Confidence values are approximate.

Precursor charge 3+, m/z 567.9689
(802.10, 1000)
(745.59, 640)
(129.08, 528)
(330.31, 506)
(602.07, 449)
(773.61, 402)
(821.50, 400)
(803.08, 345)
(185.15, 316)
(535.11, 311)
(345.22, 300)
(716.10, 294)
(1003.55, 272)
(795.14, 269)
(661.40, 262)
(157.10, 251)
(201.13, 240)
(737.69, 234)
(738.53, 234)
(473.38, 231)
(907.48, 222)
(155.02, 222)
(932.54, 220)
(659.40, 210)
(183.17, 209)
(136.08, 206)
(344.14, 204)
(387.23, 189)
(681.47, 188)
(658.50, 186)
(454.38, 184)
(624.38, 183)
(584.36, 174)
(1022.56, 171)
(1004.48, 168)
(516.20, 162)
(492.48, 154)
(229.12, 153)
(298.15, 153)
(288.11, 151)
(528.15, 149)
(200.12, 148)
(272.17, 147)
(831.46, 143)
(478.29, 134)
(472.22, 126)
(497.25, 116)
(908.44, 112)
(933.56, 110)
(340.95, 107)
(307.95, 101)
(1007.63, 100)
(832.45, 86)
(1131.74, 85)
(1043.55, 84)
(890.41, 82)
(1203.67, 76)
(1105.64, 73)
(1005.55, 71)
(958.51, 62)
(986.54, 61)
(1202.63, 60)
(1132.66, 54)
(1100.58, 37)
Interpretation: VGDDIAKATGDWKGLR
Match probability: 99%
Mods: none
Chemical formula: C74H120N22O24
Theoretical neutral mass: 1700.8846 Da
Precursor error: +0.2 ppm
Cleavages seen: 13 of 15
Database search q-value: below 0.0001
Protein match: Large ribosomal subunit protein uL11 (Rpl12, P35979)
Organism: Mus musculus
Order not fixed by the main ion series: G10-D11, L15-R16
Fragment ions:
y2 +LR	288.11
y3 +G	345.22
y4 +K	473.38
y5 +W	659.40
y5(2+)	330.31
y7 +GD	831.46
y8 +T	932.54
y9 +A	1003.55
y10 +K	1131.74
y11 +A	1202.63
y11(2+)	602.07
y12(2+) +I	658.50
y13(2+) +D	716.10
y14(2+) +D	773.61
y14(3+)	516.20
y15(2+) +G	802.10
y15(3+)	535.11
b2 +VG	157.10
b3 +D	272.17
b4 +D	387.23
b11	1043.55
y9-17	986.54
a2	129.08
y7+i	832.45
y8+i	933.56
y9+i	1004.48
y10+i	1132.66

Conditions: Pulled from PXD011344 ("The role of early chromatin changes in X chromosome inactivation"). Sample species: Mus musculus. The peptides result from digestion with trypsin. The instrument was Orbitrap Fusion, and the fragmentation method was HCD. Fragment tolerance: 0.5 m/z.